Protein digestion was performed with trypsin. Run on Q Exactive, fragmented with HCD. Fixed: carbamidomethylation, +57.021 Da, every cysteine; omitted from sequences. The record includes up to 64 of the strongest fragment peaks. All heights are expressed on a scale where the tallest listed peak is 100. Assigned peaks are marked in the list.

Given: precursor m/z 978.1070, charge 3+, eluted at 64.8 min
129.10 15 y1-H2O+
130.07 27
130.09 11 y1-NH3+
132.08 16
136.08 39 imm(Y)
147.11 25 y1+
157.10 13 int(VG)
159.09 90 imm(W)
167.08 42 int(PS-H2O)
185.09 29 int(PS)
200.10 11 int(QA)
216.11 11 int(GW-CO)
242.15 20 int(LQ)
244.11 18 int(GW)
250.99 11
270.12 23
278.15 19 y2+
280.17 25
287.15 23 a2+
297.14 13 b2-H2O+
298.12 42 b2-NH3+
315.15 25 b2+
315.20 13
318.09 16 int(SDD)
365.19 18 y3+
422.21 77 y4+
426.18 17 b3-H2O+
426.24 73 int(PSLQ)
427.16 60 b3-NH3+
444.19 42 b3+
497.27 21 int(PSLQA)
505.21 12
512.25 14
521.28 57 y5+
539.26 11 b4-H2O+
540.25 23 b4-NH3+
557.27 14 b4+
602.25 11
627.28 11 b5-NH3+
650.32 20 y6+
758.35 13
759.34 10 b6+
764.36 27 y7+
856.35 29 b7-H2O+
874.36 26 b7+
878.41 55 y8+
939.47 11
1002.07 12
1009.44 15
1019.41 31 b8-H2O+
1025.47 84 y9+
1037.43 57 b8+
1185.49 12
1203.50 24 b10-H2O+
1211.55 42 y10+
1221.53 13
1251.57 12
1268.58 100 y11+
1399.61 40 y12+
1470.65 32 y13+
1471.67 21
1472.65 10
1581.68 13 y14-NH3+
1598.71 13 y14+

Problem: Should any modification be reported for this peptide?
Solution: Negative.

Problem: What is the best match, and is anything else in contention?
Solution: QWEISDDYPSLQAMGWFNNEVGSMK - firm

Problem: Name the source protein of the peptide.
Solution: Beta-crystallin A3 (CRYBA1, P05813), residues 138 to 162.

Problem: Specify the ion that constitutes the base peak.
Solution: Ion: y11+. m/z: 1268.58. Corresponds to the last 11 residues (GWFNNEVGSMK), charge 1+.